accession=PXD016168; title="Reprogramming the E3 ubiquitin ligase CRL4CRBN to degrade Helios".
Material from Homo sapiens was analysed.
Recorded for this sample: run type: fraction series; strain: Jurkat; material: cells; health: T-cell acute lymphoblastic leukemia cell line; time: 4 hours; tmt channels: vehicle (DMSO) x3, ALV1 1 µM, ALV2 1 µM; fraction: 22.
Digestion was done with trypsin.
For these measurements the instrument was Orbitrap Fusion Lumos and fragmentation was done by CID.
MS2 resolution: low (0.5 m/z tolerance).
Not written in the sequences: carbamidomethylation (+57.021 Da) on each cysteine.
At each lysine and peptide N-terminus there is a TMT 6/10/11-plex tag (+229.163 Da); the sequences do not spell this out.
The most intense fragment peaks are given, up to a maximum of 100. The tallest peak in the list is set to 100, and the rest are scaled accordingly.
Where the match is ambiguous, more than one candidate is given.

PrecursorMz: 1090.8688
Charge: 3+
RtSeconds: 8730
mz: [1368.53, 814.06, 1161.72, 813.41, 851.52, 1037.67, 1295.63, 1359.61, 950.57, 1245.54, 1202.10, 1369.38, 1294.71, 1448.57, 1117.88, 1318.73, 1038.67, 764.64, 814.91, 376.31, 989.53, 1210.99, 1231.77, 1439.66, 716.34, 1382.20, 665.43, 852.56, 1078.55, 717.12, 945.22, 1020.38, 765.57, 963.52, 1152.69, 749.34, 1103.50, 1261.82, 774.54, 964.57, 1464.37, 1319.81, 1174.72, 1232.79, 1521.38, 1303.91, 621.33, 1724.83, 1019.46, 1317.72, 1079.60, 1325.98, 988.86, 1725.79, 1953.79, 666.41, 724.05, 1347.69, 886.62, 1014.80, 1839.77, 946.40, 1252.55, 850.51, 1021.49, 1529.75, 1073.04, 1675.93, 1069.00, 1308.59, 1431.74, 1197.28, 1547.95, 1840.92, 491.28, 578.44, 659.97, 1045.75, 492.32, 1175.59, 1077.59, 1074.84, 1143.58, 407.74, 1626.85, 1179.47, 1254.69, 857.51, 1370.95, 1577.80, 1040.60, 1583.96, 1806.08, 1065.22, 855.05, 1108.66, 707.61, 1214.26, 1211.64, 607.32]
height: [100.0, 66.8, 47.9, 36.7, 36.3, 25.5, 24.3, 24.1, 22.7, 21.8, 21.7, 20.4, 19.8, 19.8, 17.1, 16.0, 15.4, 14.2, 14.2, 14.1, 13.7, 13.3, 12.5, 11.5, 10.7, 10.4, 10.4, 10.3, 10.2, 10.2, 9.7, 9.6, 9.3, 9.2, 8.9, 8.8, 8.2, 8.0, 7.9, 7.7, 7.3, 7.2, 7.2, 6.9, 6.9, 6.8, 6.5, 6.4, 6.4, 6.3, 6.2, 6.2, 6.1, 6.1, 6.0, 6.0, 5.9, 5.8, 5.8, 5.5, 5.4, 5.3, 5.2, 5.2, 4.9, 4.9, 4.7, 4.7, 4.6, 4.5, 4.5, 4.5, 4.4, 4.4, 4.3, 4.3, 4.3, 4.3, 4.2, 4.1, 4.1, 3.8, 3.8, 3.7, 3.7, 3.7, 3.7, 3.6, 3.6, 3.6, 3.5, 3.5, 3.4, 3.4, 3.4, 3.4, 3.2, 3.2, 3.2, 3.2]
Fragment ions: 376.31 = y1, 491.28 = y2, 578.44 = y3, 665.43 = y4, 764.64 = y5, 851.52 = y6, 950.57 = y7, 1037.67 = y8, 1174.72 = y9, 1231.77 = y10, 1318.73 = y11, 1431.74 = y12, 1675.93 = y14, 1261.82 = y22^2, 621.33 = b3, 749.34 = b4, 850.51 = b5, 963.52 = b6, 1078.55 = b7, 1294.71 = b9, 1724.83 = b13, 1839.77 = b14, 1020.38 = b16^2, 1117.88 = b18^2, 1303.91 = b22^2, 1448.57 = b25^2, 1577.80 = b12-H2O, 1210.99 = b20^2 or y21^2, 852.56 = y6 M+1, 1038.67 = y8 M+1, 1079.60 = b7 M+1, 1175.59 = y9 M+1, 1232.79 = y10 M+1, 1319.81 = y11 M+1, 1725.79 = b13 M+1, 1840.92 = b14 M+1
Call: DFEQTLDTDSTLEDLSGHSVSVSSDK
Confidence in the match: secure
Modifications: only the fixed ones | Chemical formula: C132[13C]8H222N32[15N]2O55 | Calculated mass: 3269.5829 Da | Mass error: +0.5 ppm | Matched intensity: 36% | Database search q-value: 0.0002 | Organism: Homo sapiens | Observed mass: 3269.585 Da